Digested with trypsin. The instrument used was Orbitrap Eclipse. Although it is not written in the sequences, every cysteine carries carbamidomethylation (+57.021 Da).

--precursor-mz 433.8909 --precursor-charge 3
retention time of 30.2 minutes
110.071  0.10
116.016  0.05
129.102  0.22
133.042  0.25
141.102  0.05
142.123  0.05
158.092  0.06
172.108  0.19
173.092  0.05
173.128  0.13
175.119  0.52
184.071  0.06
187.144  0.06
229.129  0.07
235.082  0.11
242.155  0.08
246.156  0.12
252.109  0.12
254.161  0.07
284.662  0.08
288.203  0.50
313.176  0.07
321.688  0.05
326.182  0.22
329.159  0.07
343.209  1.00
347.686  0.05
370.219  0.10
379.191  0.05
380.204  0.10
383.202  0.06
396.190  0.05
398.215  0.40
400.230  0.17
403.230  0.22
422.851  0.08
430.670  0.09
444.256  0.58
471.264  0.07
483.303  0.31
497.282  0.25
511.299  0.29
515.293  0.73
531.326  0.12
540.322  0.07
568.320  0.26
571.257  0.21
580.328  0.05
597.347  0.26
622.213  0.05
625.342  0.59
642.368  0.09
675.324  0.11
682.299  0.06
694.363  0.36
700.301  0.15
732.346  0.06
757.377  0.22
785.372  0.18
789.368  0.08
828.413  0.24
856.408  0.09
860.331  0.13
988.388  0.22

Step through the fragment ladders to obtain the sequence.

The 3+ precursor at m/z 433.8909 corresponds to a neutral mass of 1298.651 Da.

y series, read from the C-terminus, starting from water plus a proton (19.018):
y1 175.119: +156.101 = R
y2 246.156: +71.037 = A
y3 343.209: +97.053 = P
y4 444.256: +101.047 = T
y5 515.293: +71.037 = A
y6 675.324: +160.031 = C(+57.02)
y7 732.346: +57.022 = G
y8 789.368: +57.022 = G
What is left from the last y ion to MH+: 510.29 = a gap of unknown composition

We read the b series from the N-terminus, starting from a proton (1.007):
b2 254.161: +253.154 = a gap (could be P + R, in either order)
b4 398.215: +144.054 = a gap (could be G + S, in either order)
b5 511.299: +113.084 = L/I
b6 568.320: +57.021 = G
b7 625.342: +57.022 = G
b8 785.372: +160.030 = C(+57.02)
b9 856.408: +71.036 = A

That gives [gap 253.154][gap 144.054]LGGCATPAR; these steps do not settle the rest. L = Leu or Ile.

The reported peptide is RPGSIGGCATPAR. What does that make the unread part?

RP weighs 253.154, for the gap of 253.154.
GS weighs 144.053, for the gap of 144.054.
The whole peptide comes to 1298.651 Da, against 1298.651 measured.

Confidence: 99%
Peak identities: immonium C(cam) 133.04, y1-NH3 158.09, y3²⁺ 172.11, internal AT 173.09, y1 175.12, y2-NH3 229.13, y2 246.16, b2 254.16, b6²⁺ 284.66, b7²⁺ 313.18, y3-NH3 326.18, y6-H2O²⁺ 329.16, y3 343.21, a4 370.22, b4-H2O 380.20, b4 398.22, y4 444.26, a5 483.30, y5-H2O 497.28, b5 511.30, y5 515.29, a6 540.32, b6 568.32, a7 597.35, b7 625.34, y6 675.32, y7 732.35, a8 757.38, b8 785.37, y8 789.37, a9 828.41, b9 856.41
Likely interfering peptide: ITVGACEGSHDR, charge 3, m/z 434.54; its peaks: y5 571.26, y6 700.30, y7 860.33, y9 988.39